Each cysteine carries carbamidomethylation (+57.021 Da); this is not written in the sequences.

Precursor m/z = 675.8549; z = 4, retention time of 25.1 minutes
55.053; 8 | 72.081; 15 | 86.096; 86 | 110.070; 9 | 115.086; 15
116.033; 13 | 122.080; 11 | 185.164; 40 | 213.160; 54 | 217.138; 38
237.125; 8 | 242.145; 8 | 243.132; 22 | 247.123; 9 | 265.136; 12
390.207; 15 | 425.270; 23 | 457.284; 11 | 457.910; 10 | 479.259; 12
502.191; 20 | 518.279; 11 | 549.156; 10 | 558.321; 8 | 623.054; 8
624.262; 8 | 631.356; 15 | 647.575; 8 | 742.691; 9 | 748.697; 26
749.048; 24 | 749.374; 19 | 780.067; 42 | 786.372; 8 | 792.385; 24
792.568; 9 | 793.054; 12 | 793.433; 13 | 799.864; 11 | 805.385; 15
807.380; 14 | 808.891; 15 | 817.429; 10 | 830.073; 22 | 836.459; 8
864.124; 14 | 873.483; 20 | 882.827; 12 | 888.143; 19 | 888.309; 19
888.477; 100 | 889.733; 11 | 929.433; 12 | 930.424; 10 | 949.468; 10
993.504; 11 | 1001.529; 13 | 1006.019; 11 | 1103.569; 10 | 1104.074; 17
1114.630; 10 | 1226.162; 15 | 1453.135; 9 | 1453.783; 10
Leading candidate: IVLMPVHTDADIDKIQLEIQAGSR with a potassium ion in place of a proton (+37.956 Da) (unlocalised)
Assignment confidence: toss-up, 40%
Measured neutral mass: 2699.390 Da
What each peak is: {"72.081": "imm(V)", "86.096": "imm(L/I)", "110.070": "imm(H)", "185.164": "a2", "213.160": "b2", "390.207": "y4", "457.284": "b4", "631.356": "y6", "647.575": "y23++++", "748.697": "y20+++", "792.385": "y21+++", "793.433": "y14++", "830.073": "y22+++", "873.483": "y8", "1001.529": "y9", "1114.630": "y10", "1453.783": "y13-NH3"}

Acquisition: For digestion, trypsin was used. MS/MS fragmentation: CID.